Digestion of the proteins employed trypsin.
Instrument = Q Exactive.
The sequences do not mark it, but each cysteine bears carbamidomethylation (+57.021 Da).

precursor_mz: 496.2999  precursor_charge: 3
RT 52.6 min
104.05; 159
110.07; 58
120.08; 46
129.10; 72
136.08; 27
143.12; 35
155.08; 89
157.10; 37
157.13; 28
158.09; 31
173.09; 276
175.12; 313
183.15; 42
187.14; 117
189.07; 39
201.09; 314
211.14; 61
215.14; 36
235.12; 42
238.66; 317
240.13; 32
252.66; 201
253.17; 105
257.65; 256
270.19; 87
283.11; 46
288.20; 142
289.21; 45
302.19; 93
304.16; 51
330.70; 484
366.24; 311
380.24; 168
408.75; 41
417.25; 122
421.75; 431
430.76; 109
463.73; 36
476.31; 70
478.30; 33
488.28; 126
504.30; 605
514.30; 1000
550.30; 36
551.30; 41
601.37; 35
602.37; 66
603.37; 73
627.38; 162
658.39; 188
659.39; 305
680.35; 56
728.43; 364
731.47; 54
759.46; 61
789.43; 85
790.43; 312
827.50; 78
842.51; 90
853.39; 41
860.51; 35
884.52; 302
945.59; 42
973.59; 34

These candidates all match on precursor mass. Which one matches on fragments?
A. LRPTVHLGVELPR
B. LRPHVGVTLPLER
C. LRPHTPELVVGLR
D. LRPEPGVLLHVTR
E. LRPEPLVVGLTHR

LRPHVGVTLPLER, listed as B. Matches among the b and y ions: 4 for A, 19 for B, 3 for C, 1 for D and 1 for E.

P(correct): 99%
Interpreted peaks: {"110.07": "H immonium", "129.10": "int VG-CO", "157.10": "int VG", "158.09": "y1-NH3", "175.12": "y1", "183.15": "int LP-CO", "187.14": "int TL-CO", "211.14": "int LP", "215.14": "int TL", "235.12": "int PH", "252.66": "b4++", "253.17": "b2-NH3", "257.65": "y4++", "302.19": "b5++", "304.16": "y2", "330.70": "b6++", "380.24": "b7++", "417.25": "y3", "421.75": "b8-H2O++", "430.76": "b8++", "476.31": "a4", "478.30": "b9-H2O++", "504.30": "b4", "514.30": "y4", "603.37": "b5", "627.38": "y5", "728.43": "y6", "731.47": "a7", "759.46": "b7", "827.50": "y7", "842.51": "b8-H2O", "860.51": "b8", "884.52": "y8", "973.59": "b9"}
Likely interfering peptide: AEMGLAELR, 2+, precursor 495.26. Ions: b2 201.09, y4 488.28, y5 601.37, y6 658.39, y7 789.43